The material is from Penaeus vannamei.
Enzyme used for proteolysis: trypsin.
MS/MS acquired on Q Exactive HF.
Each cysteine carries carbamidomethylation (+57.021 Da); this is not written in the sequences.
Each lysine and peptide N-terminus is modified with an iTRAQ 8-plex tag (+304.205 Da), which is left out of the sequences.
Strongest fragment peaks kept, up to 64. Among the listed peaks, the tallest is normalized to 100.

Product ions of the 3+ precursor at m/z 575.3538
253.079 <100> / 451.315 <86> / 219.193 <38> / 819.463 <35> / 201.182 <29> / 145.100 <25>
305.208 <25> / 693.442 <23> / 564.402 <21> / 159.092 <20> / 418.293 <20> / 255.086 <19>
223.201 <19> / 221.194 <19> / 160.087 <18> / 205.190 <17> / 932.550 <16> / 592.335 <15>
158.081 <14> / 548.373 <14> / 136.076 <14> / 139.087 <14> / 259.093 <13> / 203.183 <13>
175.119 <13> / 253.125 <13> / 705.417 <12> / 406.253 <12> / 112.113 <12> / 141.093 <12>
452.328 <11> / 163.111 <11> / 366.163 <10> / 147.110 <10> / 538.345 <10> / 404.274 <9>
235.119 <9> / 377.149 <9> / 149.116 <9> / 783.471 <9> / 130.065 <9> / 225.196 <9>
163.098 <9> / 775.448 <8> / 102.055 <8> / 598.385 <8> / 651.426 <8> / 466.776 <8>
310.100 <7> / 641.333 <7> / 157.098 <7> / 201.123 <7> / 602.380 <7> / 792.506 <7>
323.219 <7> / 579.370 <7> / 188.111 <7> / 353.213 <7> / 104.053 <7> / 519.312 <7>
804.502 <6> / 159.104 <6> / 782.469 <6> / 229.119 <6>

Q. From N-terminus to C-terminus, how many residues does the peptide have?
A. It contains 9 residues.

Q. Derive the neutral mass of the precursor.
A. Result 1723.040 Da; calc: (m/z − 1.00728) × 3.

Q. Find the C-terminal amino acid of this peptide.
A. Lysine, i.e. K.

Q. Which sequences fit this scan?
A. TWLNLVELK
Posterior probability: 0.99

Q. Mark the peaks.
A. y1 451.315 | y2 564.402 | y3 693.442 | y4 792.506 | b1 406.253 | b2 592.335 | b3 705.417 | b4 819.463 | b5 932.550 | imm. E 102.055 | imm. W 159.092 | intact tag 305.208

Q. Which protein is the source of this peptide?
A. Uncharacterized protein (C7M84_015540, A0A3R7M3T1), residues 200 to 208 (shared; other genes: 1).